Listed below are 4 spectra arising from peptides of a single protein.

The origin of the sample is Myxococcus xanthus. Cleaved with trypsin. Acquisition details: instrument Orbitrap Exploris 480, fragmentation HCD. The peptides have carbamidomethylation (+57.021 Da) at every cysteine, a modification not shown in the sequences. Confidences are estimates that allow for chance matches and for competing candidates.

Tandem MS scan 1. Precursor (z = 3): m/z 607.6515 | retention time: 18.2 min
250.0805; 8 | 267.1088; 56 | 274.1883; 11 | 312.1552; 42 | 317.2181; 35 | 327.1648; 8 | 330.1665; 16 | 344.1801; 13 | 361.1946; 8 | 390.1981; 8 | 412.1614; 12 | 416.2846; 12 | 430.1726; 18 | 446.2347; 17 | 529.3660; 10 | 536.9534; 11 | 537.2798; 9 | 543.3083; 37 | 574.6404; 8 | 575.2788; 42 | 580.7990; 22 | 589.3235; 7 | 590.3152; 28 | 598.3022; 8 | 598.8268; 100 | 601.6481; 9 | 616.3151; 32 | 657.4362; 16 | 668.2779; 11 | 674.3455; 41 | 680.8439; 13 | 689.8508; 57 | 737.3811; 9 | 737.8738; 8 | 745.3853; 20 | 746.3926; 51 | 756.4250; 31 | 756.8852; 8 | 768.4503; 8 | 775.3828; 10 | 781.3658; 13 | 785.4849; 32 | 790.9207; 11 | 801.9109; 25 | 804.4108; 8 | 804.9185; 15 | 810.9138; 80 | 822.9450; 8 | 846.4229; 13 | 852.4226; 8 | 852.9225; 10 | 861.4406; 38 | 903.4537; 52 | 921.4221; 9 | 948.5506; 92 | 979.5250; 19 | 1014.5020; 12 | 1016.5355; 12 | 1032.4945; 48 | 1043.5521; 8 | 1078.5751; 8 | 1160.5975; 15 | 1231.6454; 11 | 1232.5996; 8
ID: VTELFAKEGTAVENNAK
Conf.: firm, 99%
Identified fragments: {"b3-H2O": 312.16, "b3": 330.17, "TEL internal": 344.18, "y4": 446.23, "y5": 575.28, "y11²⁺": 580.80, "b5": 590.32, "prec-H2O³⁺": 601.65, "y12²⁺": 616.32, "y6": 674.35, "y13-H2O²⁺": 680.84, "y13²⁺": 689.85, "y14-H2O²⁺": 737.38, "y14-NH3²⁺": 737.87, "y7": 745.39, "y14²⁺": 746.39, "y15-H2O²⁺": 801.91, "y15²⁺": 810.91, "y8": 846.42, "y16-H2O²⁺": 852.42, "y16-NH3²⁺": 852.92, "y16²⁺": 861.44, "y9": 903.45, "y10": 1032.49, "y11": 1160.60}
Likely co-fragmented peptide: EHYQQLVGLK/2 at m/z 607.83, with b2 267.11, y3 317.22, y4 416.28, b3 430.17, y7 785.48, y8 948.55

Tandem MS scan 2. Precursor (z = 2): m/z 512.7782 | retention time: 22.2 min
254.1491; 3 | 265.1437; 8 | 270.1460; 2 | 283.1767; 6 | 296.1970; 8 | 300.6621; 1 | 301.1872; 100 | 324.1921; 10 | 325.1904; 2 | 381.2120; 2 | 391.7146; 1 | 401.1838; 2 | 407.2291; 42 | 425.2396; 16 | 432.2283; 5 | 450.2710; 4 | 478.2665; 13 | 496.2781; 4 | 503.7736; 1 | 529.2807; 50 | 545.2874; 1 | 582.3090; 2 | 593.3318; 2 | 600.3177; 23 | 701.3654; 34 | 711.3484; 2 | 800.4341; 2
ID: [Gln->pyro-Glu]-QLVTAPMPGK
Conf.: firm, 99%
Identified fragments: {"y5²⁺": 265.14, "TAP internal": 270.15, "y3-H2O": 283.18, "a3": 296.20, "y6²⁺": 300.66, "y3": 301.19, "b3": 324.19, "y8-H2O²⁺": 391.71, "TAPM internal": 401.18, "b4-H2O": 407.23, "b4": 425.24, "y4": 432.23, "b5-H2O": 478.27, "b5": 496.28, "prec-H2O²⁺": 503.77, "y5": 529.28, "b6": 593.33, "y6": 600.32, "y7": 701.37, "y8": 800.43}

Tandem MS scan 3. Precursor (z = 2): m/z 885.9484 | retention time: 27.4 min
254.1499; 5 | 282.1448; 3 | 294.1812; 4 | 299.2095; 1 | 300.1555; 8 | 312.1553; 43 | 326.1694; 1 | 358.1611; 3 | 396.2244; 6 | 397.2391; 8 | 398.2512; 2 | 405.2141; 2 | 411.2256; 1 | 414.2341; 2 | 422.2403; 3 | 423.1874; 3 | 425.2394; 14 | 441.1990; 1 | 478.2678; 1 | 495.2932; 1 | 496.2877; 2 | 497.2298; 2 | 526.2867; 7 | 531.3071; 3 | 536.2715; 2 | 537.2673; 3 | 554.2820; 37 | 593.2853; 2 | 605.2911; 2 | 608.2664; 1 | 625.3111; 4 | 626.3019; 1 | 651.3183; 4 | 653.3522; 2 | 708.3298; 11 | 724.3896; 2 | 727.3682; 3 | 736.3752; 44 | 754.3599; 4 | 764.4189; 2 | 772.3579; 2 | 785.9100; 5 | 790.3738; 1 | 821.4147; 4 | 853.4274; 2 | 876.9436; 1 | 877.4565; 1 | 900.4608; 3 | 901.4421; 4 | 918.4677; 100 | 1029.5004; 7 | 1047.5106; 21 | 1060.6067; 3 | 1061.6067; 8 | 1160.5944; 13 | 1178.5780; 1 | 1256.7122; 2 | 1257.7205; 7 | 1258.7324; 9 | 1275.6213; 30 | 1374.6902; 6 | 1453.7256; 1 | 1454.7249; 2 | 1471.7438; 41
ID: EAVPVDLEPLGNDQFK
Conf.: firm, 99%
Identified fragments: {"b3-H2O": 282.14, "y2": 294.18, "b3": 300.16, "PVD internal": 312.16, "DLE internal": 358.16, "y3-NH3": 405.21, "VPVD internal": 411.23, "y3": 422.24, "PVDL internal": 425.24, "b5-H2O": 478.27, "y4": 537.27, "PVDLE internal": 554.28, "y6": 708.33, "b7": 724.39, "y13-H2O²⁺": 727.37, "y13²⁺": 736.38, "y14²⁺": 785.91, "y7": 821.41, "b8": 853.43, "prec-H2O²⁺": 876.94, "y8-H2O": 900.46, "y8-NH3": 901.44, "y8": 918.47, "y9-H2O": 1029.50, "y9": 1047.51, "y10": 1160.59, "y11": 1275.62, "y12": 1374.69, "y13-H2O": 1453.73, "y13-NH3": 1454.72, "y13": 1471.74}

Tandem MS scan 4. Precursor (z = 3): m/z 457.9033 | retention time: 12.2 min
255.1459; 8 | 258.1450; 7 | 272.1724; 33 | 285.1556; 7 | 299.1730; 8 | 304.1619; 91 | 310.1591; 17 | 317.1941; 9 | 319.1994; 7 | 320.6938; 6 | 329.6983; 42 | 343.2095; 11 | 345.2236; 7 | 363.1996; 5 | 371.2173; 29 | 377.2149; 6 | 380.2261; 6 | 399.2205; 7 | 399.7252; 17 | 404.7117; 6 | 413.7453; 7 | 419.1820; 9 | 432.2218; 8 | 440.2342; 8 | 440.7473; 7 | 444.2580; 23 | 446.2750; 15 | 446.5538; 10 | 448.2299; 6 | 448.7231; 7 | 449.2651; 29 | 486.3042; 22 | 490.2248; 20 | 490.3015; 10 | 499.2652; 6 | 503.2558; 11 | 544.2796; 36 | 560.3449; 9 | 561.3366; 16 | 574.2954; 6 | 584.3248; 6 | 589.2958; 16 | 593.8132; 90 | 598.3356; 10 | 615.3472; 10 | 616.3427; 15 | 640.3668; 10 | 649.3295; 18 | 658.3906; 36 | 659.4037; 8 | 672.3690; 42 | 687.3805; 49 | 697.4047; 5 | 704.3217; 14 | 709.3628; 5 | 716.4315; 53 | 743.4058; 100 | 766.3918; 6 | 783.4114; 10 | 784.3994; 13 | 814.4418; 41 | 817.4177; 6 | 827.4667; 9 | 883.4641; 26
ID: GQVNRIDVADER
Conf.: firm, 99%
Identified fragments: {"b3": 285.16, "y2": 304.16, "y4": 490.22, "NRID internal": 499.27, "y9²⁺": 544.28, "y5": 589.30, "y10²⁺": 593.81, "y11-NH3²⁺": 649.33, "y6": 704.32, "b7-NH3": 766.39, "b7": 783.41}
Likely co-fragmented peptide: VAAGETLPR/2 at m/z 457.26, with y2 272.17, b4 299.17, y4 486.30, y5 615.35, y6 672.37, y7 743.41, y8 814.44

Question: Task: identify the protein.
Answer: Acetyl-CoA carboxylase biotin carboxyl carrier protein subunit (BHS09_05700, A0AAE6FWP3).

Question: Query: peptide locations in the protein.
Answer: EAVPVDLEPLGNDQFK (12-27), GQVNRIDVADER (73-84), QLVTAPMPGK (101-110), VTELFAKEGTAVENNAK (148-164).

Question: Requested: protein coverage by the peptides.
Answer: Sequence coverage is 33% (55 of 169 residues).